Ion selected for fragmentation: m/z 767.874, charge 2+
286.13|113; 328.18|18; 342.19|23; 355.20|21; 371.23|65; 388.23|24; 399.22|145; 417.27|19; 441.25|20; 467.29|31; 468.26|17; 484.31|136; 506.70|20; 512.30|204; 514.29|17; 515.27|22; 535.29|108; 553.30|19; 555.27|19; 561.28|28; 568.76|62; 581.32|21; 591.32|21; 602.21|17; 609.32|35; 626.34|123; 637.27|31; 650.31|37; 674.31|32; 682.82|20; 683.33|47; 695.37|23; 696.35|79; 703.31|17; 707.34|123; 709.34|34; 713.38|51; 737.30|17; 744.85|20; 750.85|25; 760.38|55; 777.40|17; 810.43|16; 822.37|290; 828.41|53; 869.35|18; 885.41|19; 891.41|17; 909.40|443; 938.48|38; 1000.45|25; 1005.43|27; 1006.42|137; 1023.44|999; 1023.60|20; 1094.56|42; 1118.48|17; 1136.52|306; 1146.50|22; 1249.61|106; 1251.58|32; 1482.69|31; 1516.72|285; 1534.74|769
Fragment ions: 286.13 is b(3), 371.23 is a(4), 388.23 is y(4), 399.22 is b(4), 484.31 is a(5), 512.30 is b(5), 535.29 is y(5), 568.76 is y(11)^2, 609.32 is b(6)-NH3, 626.34 is b(6), 650.31 is y(6), 674.31 is y(13)-NH3^2, 682.82 is y(13)^2, 695.37 is b(7)-H2O, 696.35 is b(7)-NH3, 707.34 is y(7), 713.38 is b(7), 822.37 is y(8), 828.41 is b(8), 885.41 is b(9), 909.40 is y(9), 1000.45 is b(10), 1005.43 is y(10)-H2O, 1006.42 is y(10)-NH3, 1023.44 is y(10), 1136.52 is y(11), 1249.61 is y(12), 1534.74 is prec
Candidate: GLDLLNSDGDFGGVR, 99%
Modifications: none; Molecular formula: C65H103N19O24; Theoretical neutral mass: 1533.7423 Da; Bonds covered: 10 of 14; Source protein: DUF1000-domain-containing protein (PDIGIT_LOCUS14650, A0A9W4UR37); Protein positions: 154-168; Species: Periconia digitata; Measured neutral mass: 1533.733 Da; Residues whose order the peaks leave open: G1-L2, G12-R15

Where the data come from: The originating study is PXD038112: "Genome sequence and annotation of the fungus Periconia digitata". Sample: Periconia digitata. The sample: strain: Y3 (CNCM I-4278); material: mycelium. Digestion enzyme: trypsin. MS instrument: timsTOF Pro.